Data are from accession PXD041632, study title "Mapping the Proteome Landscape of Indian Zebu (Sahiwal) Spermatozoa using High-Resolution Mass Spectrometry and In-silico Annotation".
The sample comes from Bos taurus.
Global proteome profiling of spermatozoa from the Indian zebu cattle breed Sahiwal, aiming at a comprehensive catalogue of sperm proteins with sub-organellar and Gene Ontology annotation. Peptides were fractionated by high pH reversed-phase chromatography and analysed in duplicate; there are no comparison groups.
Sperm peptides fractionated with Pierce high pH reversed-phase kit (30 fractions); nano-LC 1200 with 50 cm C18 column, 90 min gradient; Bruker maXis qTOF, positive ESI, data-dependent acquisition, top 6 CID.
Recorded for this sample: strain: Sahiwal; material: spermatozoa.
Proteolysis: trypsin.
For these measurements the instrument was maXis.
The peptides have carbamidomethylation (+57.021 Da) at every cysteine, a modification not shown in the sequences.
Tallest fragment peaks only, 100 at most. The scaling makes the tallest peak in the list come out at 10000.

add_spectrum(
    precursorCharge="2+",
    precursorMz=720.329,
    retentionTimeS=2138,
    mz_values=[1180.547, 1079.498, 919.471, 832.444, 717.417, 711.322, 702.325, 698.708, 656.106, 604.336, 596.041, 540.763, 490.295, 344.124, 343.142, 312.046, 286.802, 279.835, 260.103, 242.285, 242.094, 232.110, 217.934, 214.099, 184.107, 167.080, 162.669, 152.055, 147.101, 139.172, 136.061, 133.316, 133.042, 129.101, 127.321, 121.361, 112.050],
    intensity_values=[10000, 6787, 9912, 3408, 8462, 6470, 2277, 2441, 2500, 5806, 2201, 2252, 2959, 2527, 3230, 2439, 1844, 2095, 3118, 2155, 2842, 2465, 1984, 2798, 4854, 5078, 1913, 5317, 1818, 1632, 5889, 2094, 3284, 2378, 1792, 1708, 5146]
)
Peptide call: QMTCSDINTLTR
Conf.: 99%
Modified residues: only the fixed ones
Matched intensity: 52%
Bonds covered: 7 of 11
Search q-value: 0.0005
Neutral mass: 1438.643 Da
Assignments: y4 = 490.295, y5 = 604.336, y6 = 717.417, y7 = 832.444, y8 = 919.471, y9 = 1079.498, y10 = 1180.547, b2 = 260.103, b2-H2O = 242.094, b3-H2O = 343.142, b3-NH3 = 344.124, a2 = 232.110, p-H2O²⁺ = 711.322, C(cam) immonium = 133.042